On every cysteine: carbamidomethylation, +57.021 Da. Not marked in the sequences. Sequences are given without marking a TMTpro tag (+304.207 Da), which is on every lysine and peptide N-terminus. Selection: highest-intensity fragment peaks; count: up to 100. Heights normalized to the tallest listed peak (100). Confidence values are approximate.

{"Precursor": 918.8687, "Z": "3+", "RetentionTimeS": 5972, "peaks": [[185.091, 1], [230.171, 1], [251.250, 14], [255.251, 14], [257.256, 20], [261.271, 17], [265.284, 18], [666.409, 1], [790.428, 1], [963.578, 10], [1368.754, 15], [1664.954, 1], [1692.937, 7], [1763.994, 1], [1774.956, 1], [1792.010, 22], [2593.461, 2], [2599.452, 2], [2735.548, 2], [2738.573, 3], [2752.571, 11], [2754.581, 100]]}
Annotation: y3+ (666.409), y6+ (963.578), b8+ (1368.754), b10++ (790.428), b11+ (1692.937), b12+ (1792.010), precursor+ (2754.581)
Matches: {"AASGTKEDPNLVPSITNK": "highly likely, 90%"}
PTMs: only the fixed ones
Elemental formula: C102[13C]21H207N25[15N]6O38
Precursor error: +3.5 ppm
Protein: Cytochrome c oxidase subunit 5B, mitochondrial (LOC100768321, G3H1Q7)
Position in protein: 69-86
Protein's organism: Cricetulus griseus
Order not shown by the fragments: A1-D8, P9-N10, P13-I15, T16-K18

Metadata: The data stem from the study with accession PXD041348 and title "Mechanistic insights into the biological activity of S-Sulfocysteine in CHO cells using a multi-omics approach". The sample is from Cricetulus griseus. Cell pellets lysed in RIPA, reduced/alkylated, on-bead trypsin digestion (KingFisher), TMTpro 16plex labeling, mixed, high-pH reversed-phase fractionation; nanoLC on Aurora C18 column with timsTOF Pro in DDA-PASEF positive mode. Experimental condition: run type: fraction series; strain: CHO-K1 GS; material: cells; extract: tryptic peptides, high pH reversed-phase fraction; fraction: fraction 3. Protease for the digest: trypsin. What were the spectra measured on? timsTOF Pro.